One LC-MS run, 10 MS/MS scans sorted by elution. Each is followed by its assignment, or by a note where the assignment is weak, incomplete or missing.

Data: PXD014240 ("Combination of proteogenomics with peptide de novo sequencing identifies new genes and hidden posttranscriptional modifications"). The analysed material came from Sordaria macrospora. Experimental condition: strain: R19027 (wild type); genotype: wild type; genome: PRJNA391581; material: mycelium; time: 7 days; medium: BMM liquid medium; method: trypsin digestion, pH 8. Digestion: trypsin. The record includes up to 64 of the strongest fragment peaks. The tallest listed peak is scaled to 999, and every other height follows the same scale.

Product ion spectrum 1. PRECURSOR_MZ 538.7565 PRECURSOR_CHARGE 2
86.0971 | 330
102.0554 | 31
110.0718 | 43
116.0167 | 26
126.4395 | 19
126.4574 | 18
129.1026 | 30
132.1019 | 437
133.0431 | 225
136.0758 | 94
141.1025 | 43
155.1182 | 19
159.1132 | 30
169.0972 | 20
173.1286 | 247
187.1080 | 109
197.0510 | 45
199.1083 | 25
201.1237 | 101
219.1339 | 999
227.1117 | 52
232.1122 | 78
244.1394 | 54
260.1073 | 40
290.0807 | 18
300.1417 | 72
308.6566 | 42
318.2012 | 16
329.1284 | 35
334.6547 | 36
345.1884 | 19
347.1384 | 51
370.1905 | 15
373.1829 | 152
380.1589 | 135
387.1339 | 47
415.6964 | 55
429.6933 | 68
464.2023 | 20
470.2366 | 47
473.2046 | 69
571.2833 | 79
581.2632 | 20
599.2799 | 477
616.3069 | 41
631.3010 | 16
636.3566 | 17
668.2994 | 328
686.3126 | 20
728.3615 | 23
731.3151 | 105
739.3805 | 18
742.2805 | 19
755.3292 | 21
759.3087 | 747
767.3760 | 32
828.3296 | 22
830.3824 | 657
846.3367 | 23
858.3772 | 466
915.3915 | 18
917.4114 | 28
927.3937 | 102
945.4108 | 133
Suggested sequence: SREPEC(+57.02)VSL
Probability: 99%
Modifications: carbamidomethylation on C6
Marked peaks: 86.0971 (immonium L/I); 102.0554 (immonium E); 132.1019 (y_1); 133.0431 (immonium C(cam)); 159.1132 (internal-VS-CO); 169.0972 (internal-VS-H2O); 187.1080 (internal-VS); 201.1237 (y_2-H2O); 219.1339 (y_2); 227.1117 (b_2-NH3); 232.1122 (internal-C(+57.02)V-CO); 244.1394 (b_2); 260.1073 (internal-C(+57.02)V); 290.0807 (internal-EC(+57.02)); 300.1417 (b_5^2+); 318.2012 (y_3); 329.1284 (internal-C(+57.02)VS-H2O); 345.1884 (a_3); 347.1384 (internal-C(+57.02)VS); 373.1829 (b_3); 380.1589 (b_6^2+); 387.1339 (internal-PEC(+57.02)); 429.6933 (b_7^2+); 464.2023 (b_8-H2O^2+); 470.2366 (b_4); 473.2046 (b_8^2+); 571.2833 (a_5); 581.2632 (b_5-H2O); 599.2799 (b_5); 686.3126 (y_6-H2O); 731.3151 (a_6); 742.2805 (b_6-NH3); 759.3087 (b_6); 830.3824 (a_7); 858.3772 (b_7); 917.4114 (a_8); 927.3937 (b_8-H2O); 945.4108 (b_8)

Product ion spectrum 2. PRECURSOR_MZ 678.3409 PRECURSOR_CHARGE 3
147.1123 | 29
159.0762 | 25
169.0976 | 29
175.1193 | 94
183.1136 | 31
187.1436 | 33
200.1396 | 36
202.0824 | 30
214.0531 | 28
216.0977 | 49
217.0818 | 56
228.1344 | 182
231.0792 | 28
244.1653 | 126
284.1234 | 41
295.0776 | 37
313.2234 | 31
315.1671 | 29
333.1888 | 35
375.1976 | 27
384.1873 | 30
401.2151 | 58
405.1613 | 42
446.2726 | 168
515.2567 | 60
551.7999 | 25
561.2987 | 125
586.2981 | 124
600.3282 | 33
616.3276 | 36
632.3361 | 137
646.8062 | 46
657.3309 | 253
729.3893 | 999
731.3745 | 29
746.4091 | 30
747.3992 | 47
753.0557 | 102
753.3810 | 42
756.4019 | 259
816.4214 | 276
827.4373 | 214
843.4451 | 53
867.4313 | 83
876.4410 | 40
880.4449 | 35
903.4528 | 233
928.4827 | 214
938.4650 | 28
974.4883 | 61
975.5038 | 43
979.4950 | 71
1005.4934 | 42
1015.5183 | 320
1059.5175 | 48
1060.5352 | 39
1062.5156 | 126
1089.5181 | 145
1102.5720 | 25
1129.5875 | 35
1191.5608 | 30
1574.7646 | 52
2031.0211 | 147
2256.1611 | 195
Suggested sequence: LKDTASNLTN(+0.98)ASSPADLASR
Probability: 98%
Modifications: deamidation on N10
Marked peaks: 175.1193 (y_1); 284.1234 (internal-PAD); 315.1671 (internal-SNL); 333.1888 (y_3); 446.2726 (y_4); 561.2987 (y_5); 616.3276 (b_6); 632.3361 (y_6); 729.3893 (y_7); 816.4214 (y_8); 903.4528 (y_9); 974.4883 (y_10); 1089.5181 (y_11)

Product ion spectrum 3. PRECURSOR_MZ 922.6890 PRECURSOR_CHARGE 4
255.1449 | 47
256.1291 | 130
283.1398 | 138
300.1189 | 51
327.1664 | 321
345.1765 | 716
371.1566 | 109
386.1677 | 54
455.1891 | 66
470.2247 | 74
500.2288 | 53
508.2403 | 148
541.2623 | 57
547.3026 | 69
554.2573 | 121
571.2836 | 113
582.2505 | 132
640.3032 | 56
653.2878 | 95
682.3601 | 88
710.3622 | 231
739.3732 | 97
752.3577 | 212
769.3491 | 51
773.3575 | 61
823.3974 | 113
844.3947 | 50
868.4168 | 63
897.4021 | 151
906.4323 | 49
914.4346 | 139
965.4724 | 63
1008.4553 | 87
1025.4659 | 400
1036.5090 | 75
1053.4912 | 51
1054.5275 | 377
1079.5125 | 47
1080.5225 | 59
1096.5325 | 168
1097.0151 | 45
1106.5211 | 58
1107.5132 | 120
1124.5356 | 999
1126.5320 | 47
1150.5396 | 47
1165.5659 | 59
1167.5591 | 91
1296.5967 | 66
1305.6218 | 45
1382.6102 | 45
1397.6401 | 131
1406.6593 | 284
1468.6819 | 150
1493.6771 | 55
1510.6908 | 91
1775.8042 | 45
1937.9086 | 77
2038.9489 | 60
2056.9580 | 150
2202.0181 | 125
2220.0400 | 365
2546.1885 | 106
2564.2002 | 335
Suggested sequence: AGQEGKPNDQVPGGAPSDAVATESNQQPIAHGAYPGTA
Probability: 90%
Modifications: none
Marked peaks: 256.1291 (internal-APS); 283.1398 (internal-PGGA); 300.1189 (internal-PSD); 327.1664 (y_4-H2O); 345.1765 (y_4); 371.1566 (internal-APSD); 386.1677 (b_4); 455.1891 (internal-PNDQ); 470.2247 (internal-PSDAV); 508.2403 (y_5); 541.2623 (internal-PSDAVA); 547.3026 (internal-PIAHGA); 554.2573 (b_6-NH3); 571.2836 (b_6); 752.3577 (b_16^2+); 773.3575 (y_8); 844.3947 (y_9); 897.4021 (b_9); 1025.4659 (b_10); 1036.5090 (y_11-H2O); 1054.5275 (y_11); 1096.5325 (a_11); 1106.5211 (b_11-H2O); 1107.5132 (b_11-NH3); 1124.5356 (b_11); 1165.5659 (y_12-NH3); 1406.6593 (b_15); 1510.6908 (y_31^2+); 2546.1885 (y_27-H2O); 2564.2002 (y_27)

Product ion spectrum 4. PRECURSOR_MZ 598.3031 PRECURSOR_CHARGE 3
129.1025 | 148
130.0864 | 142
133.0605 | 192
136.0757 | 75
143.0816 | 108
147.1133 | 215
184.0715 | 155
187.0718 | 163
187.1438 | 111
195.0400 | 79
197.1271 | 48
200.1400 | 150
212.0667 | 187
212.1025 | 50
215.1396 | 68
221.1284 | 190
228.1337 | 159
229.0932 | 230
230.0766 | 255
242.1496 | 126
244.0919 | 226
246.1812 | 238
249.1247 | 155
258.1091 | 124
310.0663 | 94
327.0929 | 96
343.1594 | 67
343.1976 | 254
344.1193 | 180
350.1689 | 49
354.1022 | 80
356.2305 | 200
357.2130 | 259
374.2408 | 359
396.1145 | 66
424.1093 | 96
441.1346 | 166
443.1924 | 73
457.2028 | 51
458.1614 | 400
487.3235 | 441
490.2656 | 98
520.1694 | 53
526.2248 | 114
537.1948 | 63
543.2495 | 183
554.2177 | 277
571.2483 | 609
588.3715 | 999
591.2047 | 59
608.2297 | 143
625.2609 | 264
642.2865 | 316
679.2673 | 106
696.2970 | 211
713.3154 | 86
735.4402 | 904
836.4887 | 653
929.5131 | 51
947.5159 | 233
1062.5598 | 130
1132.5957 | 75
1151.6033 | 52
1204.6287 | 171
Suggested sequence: NNDNIAADQTFTIQVK at M+1
Probability: 99%
Modifications: none
Marked peaks: 129.1025 (y_1-H2O); 130.0864 (y_1-NH3); 143.0816 (internal-AA); 147.1133 (y_1); 187.0718 (internal-AD); 187.1438 (internal-TI-CO); 197.1271 (internal-TI-H2O); 200.1400 (internal-NI-CO); 212.0667 (b_2-NH3); 215.1396 (internal-TI); 221.1284 (internal-TF-CO); 228.1337 (internal-NI); 229.0932 (b_2); 230.0766 (internal-ND); 242.1496 (internal-IQ); 244.0919 (internal-DQ); 246.1812 (y_2); 249.1247 (internal-TF); 258.1091 (internal-AAD); 327.0929 (b_3-NH3); 343.1594 (internal-DNI); 343.1976 (internal-TIQ); 344.1193 (b_3); 350.1689 (internal-TFT); 356.2305 (y_3-H2O); 357.2130 (y_3-NH3); 374.2408 (y_3); 441.1346 (b_4-NH3); 457.2028 (internal-NDNI); 458.1614 (b_4); 487.3235 (y_4); 490.2656 (internal-FTIQ); 543.2495 (a_5); 554.2177 (b_5-NH3); 571.2483 (b_5); 588.3715 (y_5); 625.2609 (b_6-NH3); 642.2865 (b_6); 696.2970 (b_7-NH3); 713.3154 (b_7); 735.4402 (y_6); 836.4887 (y_7); 947.5159 (y_8-NH3); 1062.5598 (y_9-NH3); 1132.5957 (y_10-H2O); 1204.6287 (y_11-NH3)

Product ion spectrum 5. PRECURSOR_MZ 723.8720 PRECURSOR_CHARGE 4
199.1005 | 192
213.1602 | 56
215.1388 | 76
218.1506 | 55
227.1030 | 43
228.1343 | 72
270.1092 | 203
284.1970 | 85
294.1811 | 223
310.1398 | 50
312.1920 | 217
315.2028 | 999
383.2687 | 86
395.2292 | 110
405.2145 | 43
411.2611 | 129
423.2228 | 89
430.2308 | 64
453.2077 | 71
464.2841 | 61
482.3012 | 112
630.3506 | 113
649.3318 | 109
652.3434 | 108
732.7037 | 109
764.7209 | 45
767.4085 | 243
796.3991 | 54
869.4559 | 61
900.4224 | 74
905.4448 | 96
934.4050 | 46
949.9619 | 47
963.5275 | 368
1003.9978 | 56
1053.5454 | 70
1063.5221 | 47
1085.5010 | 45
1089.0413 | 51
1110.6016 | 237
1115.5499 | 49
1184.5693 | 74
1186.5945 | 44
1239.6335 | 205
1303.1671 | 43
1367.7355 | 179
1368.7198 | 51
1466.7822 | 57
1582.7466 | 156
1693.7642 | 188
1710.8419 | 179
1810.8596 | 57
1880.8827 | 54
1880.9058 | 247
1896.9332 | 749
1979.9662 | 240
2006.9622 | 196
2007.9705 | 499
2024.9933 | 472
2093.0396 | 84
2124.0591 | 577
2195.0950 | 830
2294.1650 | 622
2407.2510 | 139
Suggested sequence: GTEPTIVAVQGEDEVKEFPVHSIDPAK
Probability: 99%
Modifications: none
Marked peaks: 213.1602 (internal-IV); 215.1388 (internal-TI); 218.1506 (y_2); 227.1030 (internal-EP); 228.1343 (internal-VQ); 270.1092 (b_3-H2O); 284.1970 (internal-IVA); 294.1811 (internal-PTI-H2O); 312.1920 (internal-PTI); 315.2028 (y_3); 405.2145 (internal-KEF); 411.2611 (internal-PTIV); 430.2308 (y_4); 453.2077 (internal-HSID); 630.3506 (y_6); 649.3318 (internal-PVHSID); 767.4085 (y_7); 963.5275 (y_9); 1003.9978 (y_18-H2O^2+); 1053.5454 (b_11); 1063.5221 (b_20^2+); 1089.0413 (y_20-H2O^2+); 1110.6016 (y_10); 1239.6335 (y_11); 1303.1671 (y_24^2+); 1367.7355 (y_12); 1466.7822 (y_13); 1710.8419 (y_15); 1896.9332 (y_17); 2006.9622 (y_18-H2O); 2007.9705 (y_18-NH3); 2024.9933 (y_18); 2124.0591 (y_19); 2195.0950 (y_20); 2294.1650 (y_21); 2407.2510 (y_22)

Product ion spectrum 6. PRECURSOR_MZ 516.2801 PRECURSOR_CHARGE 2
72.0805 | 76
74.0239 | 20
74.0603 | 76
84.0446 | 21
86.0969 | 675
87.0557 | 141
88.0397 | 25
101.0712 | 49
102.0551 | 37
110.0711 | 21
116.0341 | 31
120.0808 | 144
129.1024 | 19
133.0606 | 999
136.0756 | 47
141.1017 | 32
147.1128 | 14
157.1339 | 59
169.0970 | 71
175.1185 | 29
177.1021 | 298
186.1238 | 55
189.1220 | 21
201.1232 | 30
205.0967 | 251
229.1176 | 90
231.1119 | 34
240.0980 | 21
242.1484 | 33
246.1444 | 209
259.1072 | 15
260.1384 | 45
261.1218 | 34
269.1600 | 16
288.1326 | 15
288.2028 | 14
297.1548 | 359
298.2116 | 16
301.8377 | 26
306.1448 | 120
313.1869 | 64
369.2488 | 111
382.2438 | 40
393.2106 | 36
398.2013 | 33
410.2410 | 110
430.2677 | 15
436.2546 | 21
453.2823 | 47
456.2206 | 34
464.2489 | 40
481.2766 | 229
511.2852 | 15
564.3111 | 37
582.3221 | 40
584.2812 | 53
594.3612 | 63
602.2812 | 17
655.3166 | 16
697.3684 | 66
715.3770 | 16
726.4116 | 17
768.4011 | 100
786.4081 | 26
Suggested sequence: GFTPAQLAIN
Probability: 99%
Modifications: none
Marked peaks: 74.0603 (immonium T); 84.0446 (immonium Q-NH3); 86.0969 (immonium L/I); 87.0557 (immonium N); 101.0712 (immonium Q); 116.0341 (y_1-NH3); 120.0808 (immonium F); 133.0606 (y_1); 141.1017 (internal-PA-CO); 169.0970 (internal-PA); 177.1021 (a_2); 205.0967 (b_2); 229.1176 (y_2-NH3); 242.1484 (internal-QL); 246.1444 (y_2); 288.1326 (b_3-H2O); 297.1548 (internal-PAQ); 298.2116 (internal-LAI); 306.1448 (b_3); 313.1869 (internal-AQL); 398.2013 (internal-TPAQ); 410.2410 (internal-PAQL); 430.2677 (y_4); 456.2206 (b_5-H2O); 481.2766 (internal-PAQLA); 584.2812 (b_6-H2O); 594.3612 (internal-PAQLAI); 697.3684 (b_7-H2O); 715.3770 (b_7); 726.4116 (y_7); 768.4011 (b_8-H2O); 786.4081 (b_8)

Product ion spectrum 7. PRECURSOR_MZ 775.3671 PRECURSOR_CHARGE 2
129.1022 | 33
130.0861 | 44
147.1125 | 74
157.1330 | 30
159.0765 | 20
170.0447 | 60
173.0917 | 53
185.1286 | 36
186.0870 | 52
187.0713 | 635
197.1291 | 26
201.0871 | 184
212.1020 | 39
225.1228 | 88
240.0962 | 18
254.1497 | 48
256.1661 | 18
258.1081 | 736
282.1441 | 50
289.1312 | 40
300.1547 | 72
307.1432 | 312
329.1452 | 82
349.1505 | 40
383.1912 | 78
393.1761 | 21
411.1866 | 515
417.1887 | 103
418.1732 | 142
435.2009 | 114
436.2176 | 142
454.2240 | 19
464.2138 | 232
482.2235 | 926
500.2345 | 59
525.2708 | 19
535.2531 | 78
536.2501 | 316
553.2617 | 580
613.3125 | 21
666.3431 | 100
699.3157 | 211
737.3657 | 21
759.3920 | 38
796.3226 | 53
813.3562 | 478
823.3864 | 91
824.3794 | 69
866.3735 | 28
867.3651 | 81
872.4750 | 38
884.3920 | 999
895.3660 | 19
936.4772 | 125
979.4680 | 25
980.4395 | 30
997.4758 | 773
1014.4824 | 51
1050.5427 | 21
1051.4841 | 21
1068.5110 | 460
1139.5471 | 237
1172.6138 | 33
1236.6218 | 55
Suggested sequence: (-18.01)-ELGEAALANYTQC(+57.02)K
Probability: 75%
Marked peaks: 129.1022 (y_1-H2O); 130.0861 (y_1-NH3); 147.1125 (y_1); 157.1330 (internal-AL-CO); 159.0765 (internal-GE-CO); 173.0917 (internal-EA-CO); 185.1286 (internal-AL); 186.0870 (internal-AN); 187.0713 (internal-GE); 197.1291 (a_2); 201.0871 (internal-EA); 225.1228 (b_2); 240.0962 (internal-GEA-H2O); 254.1497 (a_3); 256.1661 (internal-AAL); 258.1081 (internal-GEA); 282.1441 (b_3); 289.1312 (y_2-H2O); 300.1547 (internal-LGE); 307.1432 (y_2); 329.1452 (internal-GEAA); 349.1505 (internal-ANY); 383.1912 (a_4); 393.1761 (b_4-H2O); 411.1866 (b_4); 417.1887 (y_3-H2O); 418.1732 (y_3-NH3); 435.2009 (y_3); 464.2138 (b_5-H2O); 482.2235 (b_5); 535.2531 (b_6-H2O); 536.2501 (y_4); 553.2617 (b_6); 666.3431 (b_7); 699.3157 (y_5); 796.3226 (y_6-NH3); 813.3562 (y_6); 866.3735 (y_7-H2O); 867.3651 (y_7-NH3); 884.3920 (y_7); 979.4680 (y_8-H2O); 980.4395 (y_8-NH3); 997.4758 (y_8); 1014.4824 (b_10); 1051.4841 (y_9-NH3); 1068.5110 (y_9); 1139.5471 (y_10)

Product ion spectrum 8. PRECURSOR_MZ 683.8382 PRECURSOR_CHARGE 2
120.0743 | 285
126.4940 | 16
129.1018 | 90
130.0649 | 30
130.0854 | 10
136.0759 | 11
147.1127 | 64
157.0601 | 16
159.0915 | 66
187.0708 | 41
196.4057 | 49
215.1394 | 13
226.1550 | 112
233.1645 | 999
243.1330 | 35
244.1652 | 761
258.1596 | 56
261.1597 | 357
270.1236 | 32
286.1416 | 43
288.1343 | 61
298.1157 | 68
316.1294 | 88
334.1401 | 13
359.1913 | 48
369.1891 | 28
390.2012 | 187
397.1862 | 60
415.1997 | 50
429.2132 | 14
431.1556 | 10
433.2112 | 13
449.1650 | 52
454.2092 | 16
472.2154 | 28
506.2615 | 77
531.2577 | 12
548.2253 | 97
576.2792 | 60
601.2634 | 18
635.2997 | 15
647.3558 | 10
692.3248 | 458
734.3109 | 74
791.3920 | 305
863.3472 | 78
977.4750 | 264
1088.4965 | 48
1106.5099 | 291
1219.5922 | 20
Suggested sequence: FIEWVGEFDPK
Probability: 99%
Modifications: none
Marked peaks: 129.1018 (y_1-H2O); 130.0854 (y_1-NH3); 147.1127 (y_1); 159.0915 (immonium W); 187.0708 (internal-GE); 215.1394 (internal-IE-CO); 226.1550 (y_2-H2O); 233.1645 (a_2); 243.1330 (internal-IE); 244.1652 (y_2); 261.1597 (b_2); 286.1416 (internal-VGE); 288.1343 (internal-EW-CO); 298.1157 (internal-EW-H2O); 316.1294 (internal-EW); 334.1401 (internal-GEF); 359.1913 (y_3); 390.2012 (b_3); 397.1862 (internal-EWV-H2O); 415.1997 (internal-EWV); 429.2132 (internal-IEW); 449.1650 (internal-GEFD); 472.2154 (internal-EWVG); 506.2615 (y_4); 576.2792 (b_4); 635.2997 (y_5); 692.3248 (y_6); 791.3920 (y_7); 977.4750 (y_8); 1088.4965 (y_9-H2O); 1106.5099 (y_9); 1219.5922 (y_10)

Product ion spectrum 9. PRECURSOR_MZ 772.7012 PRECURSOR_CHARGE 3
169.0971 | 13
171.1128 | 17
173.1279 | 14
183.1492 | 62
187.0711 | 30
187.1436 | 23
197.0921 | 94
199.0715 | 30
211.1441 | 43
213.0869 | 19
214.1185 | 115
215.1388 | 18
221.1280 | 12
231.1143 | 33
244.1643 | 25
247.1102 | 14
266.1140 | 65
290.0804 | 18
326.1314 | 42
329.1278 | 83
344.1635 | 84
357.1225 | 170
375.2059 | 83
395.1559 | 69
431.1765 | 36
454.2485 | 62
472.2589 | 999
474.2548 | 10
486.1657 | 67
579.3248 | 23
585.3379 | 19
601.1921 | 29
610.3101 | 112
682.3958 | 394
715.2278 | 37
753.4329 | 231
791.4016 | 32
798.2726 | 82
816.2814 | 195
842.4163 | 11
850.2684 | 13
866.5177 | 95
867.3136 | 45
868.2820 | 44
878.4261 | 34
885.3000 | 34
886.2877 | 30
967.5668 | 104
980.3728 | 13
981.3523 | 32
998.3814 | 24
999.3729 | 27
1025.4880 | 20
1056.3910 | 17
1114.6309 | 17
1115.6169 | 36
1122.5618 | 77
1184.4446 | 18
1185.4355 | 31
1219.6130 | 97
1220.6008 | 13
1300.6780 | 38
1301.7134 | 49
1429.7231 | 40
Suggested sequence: VN(-17.03)C(+57.02)EDNTSLGEFTLAPIPPMK
Probability: 70%
Marked peaks: 169.0971 (a_2); 171.1128 (internal-LG); 183.1492 (internal-PI-CO); 187.0711 (internal-GE); 187.1436 (internal-TL-CO); 197.0921 (b_2); 211.1441 (internal-PI); 215.1388 (internal-TL); 290.0804 (internal-C(+57.02)E); 329.1278 (a_3); 357.1225 (b_3); 375.2059 (y_3); 454.2485 (y_4-H2O); 472.2589 (y_4); 486.1657 (b_4); 585.3379 (y_5); 601.1921 (b_5); 682.3958 (y_6); 753.4329 (y_7); 798.2726 (b_7-H2O); 816.2814 (b_7); 866.5177 (y_8); 885.3000 (b_8-H2O); 886.2877 (b_8-NH3); 967.5668 (y_9); 998.3814 (b_9-H2O); 999.3729 (b_9-NH3); 1056.3910 (b_10-NH3); 1114.6309 (y_10); 1184.4446 (b_11-H2O); 1185.4355 (b_11-NH3)

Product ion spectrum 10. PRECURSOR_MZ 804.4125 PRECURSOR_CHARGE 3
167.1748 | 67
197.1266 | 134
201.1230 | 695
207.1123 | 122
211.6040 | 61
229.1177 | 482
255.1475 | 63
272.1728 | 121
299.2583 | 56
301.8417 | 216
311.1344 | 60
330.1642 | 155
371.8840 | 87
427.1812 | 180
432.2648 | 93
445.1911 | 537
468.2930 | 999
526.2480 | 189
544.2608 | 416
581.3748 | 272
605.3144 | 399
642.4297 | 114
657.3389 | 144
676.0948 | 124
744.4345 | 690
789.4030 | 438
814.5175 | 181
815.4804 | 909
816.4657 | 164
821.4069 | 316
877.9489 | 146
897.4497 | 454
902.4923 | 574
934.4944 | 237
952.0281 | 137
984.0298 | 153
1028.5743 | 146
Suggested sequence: DLTDVIIPAM(+15.99)FENVAYIPVPR with a sodium ion in place of a proton (+21.982 Da) (unlocalised)
Probability: 90%
Marked peaks: 197.1266 (internal-PV); 201.1230 (a_2); 229.1177 (b_2); 255.1475 (y_2-NH3); 272.1728 (y_2); 330.1642 (b_3); 427.1812 (b_4-H2O); 445.1911 (b_4); 468.2930 (y_4); 526.2480 (b_5-H2O); 544.2608 (b_5); 581.3748 (y_5); 657.3389 (b_6); 744.4345 (y_6); 789.4030 (y_14-CH4SO^2+); 815.4804 (y_7); 821.4069 (y_14^2+); 877.9489 (y_15^2+); 902.4923 (y_16-CH4SO^2+); 934.4944 (y_16^2+); 952.0281 (y_17-CH4SO^2+); 984.0298 (y_17^2+); 1028.5743 (y_9)